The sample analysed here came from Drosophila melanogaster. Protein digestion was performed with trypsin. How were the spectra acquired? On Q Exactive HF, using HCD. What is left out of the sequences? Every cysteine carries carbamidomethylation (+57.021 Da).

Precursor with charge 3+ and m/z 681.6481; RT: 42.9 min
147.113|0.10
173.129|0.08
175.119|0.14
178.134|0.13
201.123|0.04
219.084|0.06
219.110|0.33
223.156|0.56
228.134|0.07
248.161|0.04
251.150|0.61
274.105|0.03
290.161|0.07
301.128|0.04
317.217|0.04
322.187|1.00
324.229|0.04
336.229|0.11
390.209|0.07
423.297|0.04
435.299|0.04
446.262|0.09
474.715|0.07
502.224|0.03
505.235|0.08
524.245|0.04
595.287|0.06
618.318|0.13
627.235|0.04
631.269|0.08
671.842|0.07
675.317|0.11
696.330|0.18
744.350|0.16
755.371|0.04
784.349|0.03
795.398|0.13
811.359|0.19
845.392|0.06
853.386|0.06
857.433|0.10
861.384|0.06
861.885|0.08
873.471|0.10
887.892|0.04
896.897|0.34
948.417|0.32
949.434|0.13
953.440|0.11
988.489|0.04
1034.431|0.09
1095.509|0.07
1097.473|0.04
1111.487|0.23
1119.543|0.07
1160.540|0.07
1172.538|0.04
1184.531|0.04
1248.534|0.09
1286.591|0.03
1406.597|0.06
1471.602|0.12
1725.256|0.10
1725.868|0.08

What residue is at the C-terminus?
Arginine, written R.

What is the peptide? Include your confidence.
HLSGEISAHYHDTTGDFR (prob. 0.99)

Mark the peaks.
173.13 (int LS-CO) | 175.12 (y1) | 201.12 (int LS) | 219.11 (y3++) | 223.16 (a2) | 251.15 (b2) | 274.11 (int SGE) | 301.13 (int HY) | 322.19 (y2) | 474.72 (y8++) | 524.25 (b5) | 595.29 (y5) | 696.33 (y6) | 795.40 (b8) | 811.36 (y7) | 853.39 (y15++) | 861.38 (b16++) | 861.89 (b16++ iso1) | 887.89 (y16-H2O++) | 896.90 (y16++) | 948.42 (y8) | 953.44 (y17++) | 1095.51 (b10) | 1111.49 (y9) | 1248.53 (y10) | 1406.60 (y12)